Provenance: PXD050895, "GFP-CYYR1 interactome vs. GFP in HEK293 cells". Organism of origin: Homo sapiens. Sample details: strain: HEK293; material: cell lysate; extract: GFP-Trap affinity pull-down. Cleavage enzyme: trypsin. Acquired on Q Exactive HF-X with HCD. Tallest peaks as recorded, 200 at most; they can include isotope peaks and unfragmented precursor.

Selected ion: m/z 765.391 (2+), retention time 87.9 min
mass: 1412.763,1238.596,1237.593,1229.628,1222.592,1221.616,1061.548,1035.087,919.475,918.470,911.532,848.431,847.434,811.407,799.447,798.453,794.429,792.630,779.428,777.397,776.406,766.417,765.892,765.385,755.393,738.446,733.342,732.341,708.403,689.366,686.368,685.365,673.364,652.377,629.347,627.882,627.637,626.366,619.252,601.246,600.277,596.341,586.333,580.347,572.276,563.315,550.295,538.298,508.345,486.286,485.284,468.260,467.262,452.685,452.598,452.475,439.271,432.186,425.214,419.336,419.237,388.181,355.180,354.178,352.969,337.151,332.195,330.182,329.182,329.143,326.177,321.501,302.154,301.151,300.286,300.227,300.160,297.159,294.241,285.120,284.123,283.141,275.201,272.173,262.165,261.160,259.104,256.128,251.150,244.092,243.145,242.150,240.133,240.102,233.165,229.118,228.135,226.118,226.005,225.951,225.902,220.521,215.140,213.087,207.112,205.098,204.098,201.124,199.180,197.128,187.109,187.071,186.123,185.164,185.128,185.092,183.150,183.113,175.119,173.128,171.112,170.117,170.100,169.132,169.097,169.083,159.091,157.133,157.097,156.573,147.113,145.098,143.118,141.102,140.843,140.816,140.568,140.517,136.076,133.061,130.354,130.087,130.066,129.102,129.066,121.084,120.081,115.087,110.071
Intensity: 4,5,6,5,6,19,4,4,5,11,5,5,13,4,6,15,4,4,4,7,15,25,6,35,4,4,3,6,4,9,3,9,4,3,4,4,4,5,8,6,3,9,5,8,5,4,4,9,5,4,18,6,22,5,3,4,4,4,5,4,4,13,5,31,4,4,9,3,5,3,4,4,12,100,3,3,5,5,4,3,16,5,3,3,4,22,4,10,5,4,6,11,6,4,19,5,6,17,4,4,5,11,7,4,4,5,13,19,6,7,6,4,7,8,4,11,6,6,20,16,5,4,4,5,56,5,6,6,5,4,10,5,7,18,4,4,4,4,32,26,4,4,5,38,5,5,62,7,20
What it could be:
1. LFAPQQILQCSPAN	secure
PTMs: none
Molecular formula: C68H108N18O20S
Bond coverage: 9 of 13
Precursor neutral mass: 1528.767 Da
Stretches of unproven order: L1-F2, P4-Q6, Q9-C10
Fragment assignments:
- 120.081: imm(F)
- 121.084: imm(F) isotope
- 133.061: y1
- 187.071: y2-NH3
- 204.098: y2
- 233.165: a2
- 243.145: b2-H2O
- 256.128: int. SPA
- 261.160: b2
- 262.165: b2 isotope
- 283.141: y3-H2O
- 284.123: y3-NH3
- 301.151: y3
- 302.154: y3 isotope
- 332.195: b3
- 354.178: int. PQQ
- 355.180: int. PQQ isotope
- 388.181: y4
- 425.214: int. APQQ
- 467.262: int. PQQI
- 580.347: int. PQQIL
- 601.246: y6-H2O
- 619.252: y6
- 685.365: b6
- 686.368: b6 isotope
- 708.403: int. PQQILQ
- 732.341: y7
- 733.342: y7 isotope
- 798.453: b7
- 911.532: b8
- 1229.628: b11